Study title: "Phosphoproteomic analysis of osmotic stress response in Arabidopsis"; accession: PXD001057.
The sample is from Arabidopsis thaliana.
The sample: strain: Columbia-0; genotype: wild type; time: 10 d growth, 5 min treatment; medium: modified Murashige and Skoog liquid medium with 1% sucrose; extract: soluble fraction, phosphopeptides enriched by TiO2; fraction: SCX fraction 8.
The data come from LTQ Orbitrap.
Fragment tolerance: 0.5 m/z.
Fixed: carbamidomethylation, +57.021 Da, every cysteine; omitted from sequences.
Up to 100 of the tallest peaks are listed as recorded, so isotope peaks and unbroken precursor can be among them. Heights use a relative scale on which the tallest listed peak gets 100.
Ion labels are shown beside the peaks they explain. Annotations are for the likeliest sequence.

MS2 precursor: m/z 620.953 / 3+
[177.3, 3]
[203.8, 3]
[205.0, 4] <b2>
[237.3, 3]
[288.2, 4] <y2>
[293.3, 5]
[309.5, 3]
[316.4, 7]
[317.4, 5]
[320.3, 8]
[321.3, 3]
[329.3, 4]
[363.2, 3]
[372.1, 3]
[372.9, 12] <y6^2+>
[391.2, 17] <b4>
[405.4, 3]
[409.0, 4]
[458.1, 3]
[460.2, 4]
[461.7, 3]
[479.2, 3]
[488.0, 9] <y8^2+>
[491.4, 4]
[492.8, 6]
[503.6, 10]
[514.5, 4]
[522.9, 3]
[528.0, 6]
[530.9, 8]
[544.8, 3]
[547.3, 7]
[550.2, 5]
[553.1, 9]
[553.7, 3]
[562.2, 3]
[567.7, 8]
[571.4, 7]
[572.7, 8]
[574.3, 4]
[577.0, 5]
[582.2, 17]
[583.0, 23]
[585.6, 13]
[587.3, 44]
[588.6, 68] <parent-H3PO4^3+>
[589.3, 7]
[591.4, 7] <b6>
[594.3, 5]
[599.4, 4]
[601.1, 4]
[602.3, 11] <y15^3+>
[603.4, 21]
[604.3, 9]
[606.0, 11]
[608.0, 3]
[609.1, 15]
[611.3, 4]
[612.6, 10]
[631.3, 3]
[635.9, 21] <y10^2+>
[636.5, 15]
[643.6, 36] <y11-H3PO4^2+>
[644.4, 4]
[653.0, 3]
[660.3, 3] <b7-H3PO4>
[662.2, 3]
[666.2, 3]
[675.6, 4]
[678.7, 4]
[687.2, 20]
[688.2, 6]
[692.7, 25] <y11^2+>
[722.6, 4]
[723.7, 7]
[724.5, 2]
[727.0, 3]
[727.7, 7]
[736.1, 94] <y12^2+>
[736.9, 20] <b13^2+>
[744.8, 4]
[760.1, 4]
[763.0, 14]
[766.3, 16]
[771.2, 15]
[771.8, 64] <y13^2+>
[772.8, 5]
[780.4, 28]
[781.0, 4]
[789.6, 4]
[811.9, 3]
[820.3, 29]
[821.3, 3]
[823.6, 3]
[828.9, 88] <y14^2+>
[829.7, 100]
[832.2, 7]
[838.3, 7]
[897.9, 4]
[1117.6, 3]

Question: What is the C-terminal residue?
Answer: R = arginine.

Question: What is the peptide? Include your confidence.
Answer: GFDASLS[Phospho]EDDIKNTLR (98%)

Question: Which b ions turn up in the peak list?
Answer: b2, b4, b6 and b13.

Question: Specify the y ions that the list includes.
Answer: y2, y6, y8, y10, y11, y12, y13, y14 and y15.